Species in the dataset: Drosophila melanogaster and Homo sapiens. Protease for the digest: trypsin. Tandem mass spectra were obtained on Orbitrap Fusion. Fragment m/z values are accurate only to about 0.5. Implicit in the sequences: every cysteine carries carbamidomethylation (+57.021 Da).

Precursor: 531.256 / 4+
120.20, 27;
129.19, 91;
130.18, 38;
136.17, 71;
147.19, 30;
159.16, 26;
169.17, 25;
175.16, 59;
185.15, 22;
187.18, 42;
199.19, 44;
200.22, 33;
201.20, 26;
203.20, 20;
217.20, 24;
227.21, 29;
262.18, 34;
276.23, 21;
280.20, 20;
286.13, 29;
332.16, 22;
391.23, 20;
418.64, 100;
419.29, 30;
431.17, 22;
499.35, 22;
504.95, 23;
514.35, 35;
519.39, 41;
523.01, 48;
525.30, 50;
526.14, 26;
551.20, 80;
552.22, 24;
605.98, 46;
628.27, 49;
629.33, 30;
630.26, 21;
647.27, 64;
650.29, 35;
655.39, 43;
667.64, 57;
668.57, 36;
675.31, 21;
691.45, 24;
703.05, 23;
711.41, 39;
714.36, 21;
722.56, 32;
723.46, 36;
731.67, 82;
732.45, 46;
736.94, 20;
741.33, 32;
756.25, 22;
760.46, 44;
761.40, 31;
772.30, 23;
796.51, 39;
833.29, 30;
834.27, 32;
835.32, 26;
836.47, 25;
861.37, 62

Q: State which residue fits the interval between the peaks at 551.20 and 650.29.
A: Delta = 99.09; match: valine (V) (residue mass 99.07).

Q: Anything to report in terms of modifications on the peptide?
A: No.

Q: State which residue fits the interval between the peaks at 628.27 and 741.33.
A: A difference of 113.06 is observed; it matches leucine or isoleucine (L/I), residue mass 113.08.

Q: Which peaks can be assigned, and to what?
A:
  175.16 y1 +R
  262.18 y2 +S
  391.23 y3 +E
  551.20 y4 +C
  276.23 y4^2
  650.29 y5 +V
  691.45 y11^2
  628.27 b5
  741.33 b6 +L
  605.98 b10^2
  655.39 b11^2 +V
  736.94 b12^2 +Y
  514.35 y8^2 or b4
  136.17 Y immonium
  552.22 y4 iso1

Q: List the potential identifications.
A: MRPENLPEKDVYVCESR, probability 99%